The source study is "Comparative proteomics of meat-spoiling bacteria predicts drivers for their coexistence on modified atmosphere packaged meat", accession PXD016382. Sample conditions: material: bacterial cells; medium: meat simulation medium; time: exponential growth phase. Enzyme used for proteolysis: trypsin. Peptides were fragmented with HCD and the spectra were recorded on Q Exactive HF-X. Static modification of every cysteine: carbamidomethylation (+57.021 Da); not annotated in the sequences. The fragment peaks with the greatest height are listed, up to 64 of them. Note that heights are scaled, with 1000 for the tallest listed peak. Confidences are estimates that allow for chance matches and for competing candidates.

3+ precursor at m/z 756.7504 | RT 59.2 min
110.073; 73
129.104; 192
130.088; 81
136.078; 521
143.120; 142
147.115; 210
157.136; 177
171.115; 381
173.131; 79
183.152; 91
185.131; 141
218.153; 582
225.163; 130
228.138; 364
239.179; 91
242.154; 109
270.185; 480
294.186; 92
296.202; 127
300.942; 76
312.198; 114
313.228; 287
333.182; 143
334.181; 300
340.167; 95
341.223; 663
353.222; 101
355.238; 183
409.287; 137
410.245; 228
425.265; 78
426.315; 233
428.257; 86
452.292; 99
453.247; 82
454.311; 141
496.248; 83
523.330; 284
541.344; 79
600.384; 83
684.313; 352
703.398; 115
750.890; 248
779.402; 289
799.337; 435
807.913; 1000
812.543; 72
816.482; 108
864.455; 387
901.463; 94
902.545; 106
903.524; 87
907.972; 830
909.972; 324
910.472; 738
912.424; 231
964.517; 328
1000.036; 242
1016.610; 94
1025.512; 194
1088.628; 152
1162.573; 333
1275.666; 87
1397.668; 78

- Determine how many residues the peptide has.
  Number of residues: 23.

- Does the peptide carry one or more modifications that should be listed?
  Yes. Modification(s): deamidation on N17.

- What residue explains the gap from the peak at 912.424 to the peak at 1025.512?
  Measured gap 113.088 versus residue mass 113.084: a match to leucine or isoleucine (L/I).

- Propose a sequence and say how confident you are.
  IGVALSIGGPGAIHLLN[+0.9840]GMYDAK, probability 99%

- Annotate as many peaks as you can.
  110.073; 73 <imm. H>
129.104; 192 <y1-H2O>
130.088; 81 <y1-NH3>
136.078; 521 <imm. Y>
143.120; 142 <a2>
147.115; 210 <y1>
157.136; 177 <int(AL-CO)>
171.115; 381 <b2>
173.131; 79 <?>
183.152; 91 <?>
185.131; 141 <int(AL)>
218.153; 582 <y2>
225.163; 130 <?>
228.138; 364 <int(GVA)>
239.179; 91 <?>
242.154; 109 <int(GAI)>
270.185; 480 <b3>
294.186; 92 <?>
296.202; 127 <?>
300.942; 76 <?>
312.198; 114 <?>
313.228; 287 <a4>
333.182; 143 <y3>
334.181; 300 <?>
340.167; 95 <?>
341.223; 663 <b4>
353.222; 101 <?>
355.238; 183 <?>
409.287; 137 <?>
410.245; 228 <?>
425.265; 78 <?>
426.315; 233 <a5>
428.257; 86 <?>
452.292; 99 <?>
453.247; 82 <?>
454.311; 141 <b5>
496.248; 83 <y4>
523.330; 284 <b6-H2O>
541.344; 79 <b6>
600.384; 83 <?>
684.313; 352 <y6>
703.398; 115 <?>
750.890; 248 <y14^2>
779.402; 289 <y15^2>
799.337; 435 <y7>
807.913; 1000 <y16^2>
812.543; 72 <?>
816.482; 108 <?>
864.455; 387 <y17^2>
901.463; 94 <?>
902.545; 106 <?>
903.524; 87 <?>
907.972; 830 <y18^2>
909.972; 324 <?>
910.472; 738 <?>
912.424; 231 <y8>
964.517; 328 <y19^2>
1000.036; 242 <y20^2>
1016.610; 94 <?>
1025.512; 194 <y9>
1088.628; 152 <?>
1162.573; 333 <y10>
1275.666; 87 <y11>
1397.668; 78 <?>